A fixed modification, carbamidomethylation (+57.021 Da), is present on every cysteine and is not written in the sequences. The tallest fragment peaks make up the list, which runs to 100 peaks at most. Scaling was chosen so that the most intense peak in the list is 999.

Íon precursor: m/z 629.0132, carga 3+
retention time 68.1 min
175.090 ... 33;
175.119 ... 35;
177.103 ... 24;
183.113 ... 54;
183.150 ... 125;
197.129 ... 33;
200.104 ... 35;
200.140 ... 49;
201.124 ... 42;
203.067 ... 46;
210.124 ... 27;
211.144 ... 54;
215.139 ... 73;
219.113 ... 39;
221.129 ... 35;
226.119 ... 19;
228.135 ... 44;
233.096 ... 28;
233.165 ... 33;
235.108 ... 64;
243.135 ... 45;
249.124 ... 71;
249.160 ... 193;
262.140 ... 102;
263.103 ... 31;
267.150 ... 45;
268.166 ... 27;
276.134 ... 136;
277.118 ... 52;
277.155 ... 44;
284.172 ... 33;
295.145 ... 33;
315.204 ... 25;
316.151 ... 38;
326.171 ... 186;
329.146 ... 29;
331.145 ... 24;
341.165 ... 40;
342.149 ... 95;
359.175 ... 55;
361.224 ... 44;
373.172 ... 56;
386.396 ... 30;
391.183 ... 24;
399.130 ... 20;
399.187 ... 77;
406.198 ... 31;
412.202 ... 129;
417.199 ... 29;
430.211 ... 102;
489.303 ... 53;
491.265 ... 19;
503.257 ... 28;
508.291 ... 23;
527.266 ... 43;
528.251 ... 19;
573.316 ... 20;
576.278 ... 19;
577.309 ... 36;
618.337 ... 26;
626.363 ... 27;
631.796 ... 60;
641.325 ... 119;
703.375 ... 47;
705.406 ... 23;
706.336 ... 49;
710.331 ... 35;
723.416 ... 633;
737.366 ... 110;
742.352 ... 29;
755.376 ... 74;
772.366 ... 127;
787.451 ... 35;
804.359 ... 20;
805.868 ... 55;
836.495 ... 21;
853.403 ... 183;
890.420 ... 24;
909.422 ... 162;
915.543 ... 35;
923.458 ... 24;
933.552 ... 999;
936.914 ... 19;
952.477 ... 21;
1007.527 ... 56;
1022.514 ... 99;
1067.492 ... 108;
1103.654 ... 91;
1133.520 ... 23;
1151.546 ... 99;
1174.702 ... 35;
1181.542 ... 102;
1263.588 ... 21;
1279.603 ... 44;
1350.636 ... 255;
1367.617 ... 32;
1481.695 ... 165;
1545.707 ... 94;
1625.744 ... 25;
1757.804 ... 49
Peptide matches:
1) SDLTFFAGIPLPHGATLK	99%
Modified residues: none
Monoisotopic mass: 1884.0145 Da
Matched intensity: 32%
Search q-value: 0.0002
Source protein: Glycogen debranching protein GlgX (glgX, A0A0B7GWI8)
Residues: 2-19
Neutral mass: 1884.018 Da
Explained peaks: y5 = 489.303, y6 = 626.363, y7 = 723.416, y8 = 836.495, y9 = 933.552, y11 = 1103.654, y12 = 1174.702, b2 = 203.067, b3 = 316.151, b4 = 417.199, b9 = 952.477, y7-18 = 705.406, y9-18 = 915.543, b4-18 = 399.187, GIP internal = 268.166, FAG internal = 276.134, PLPHGA internal = 573.316, PHGATL internal = 577.309
Apparently also in the isolation window: QVMAPLDFEMAQELHMHLEDK, charge 4, m/z 628.80; its peaks: b2 = 228.135, y2 = 262.140, b3 = 359.175, y3 = 391.183, b4 = 430.211, b5 = 527.266, y5 = 641.325, b7 = 755.376, y6 = 772.366, y7 = 909.422, y8 = 1022.514, y9 = 1151.546, y12 = 1481.695, y14 = 1757.804

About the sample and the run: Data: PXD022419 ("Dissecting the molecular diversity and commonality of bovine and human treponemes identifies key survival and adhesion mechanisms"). Recorded for this sample: organism: Treponema phagedenis; material: cell pellet. Digest: trypsin. The peptides were measured on Q Exactive.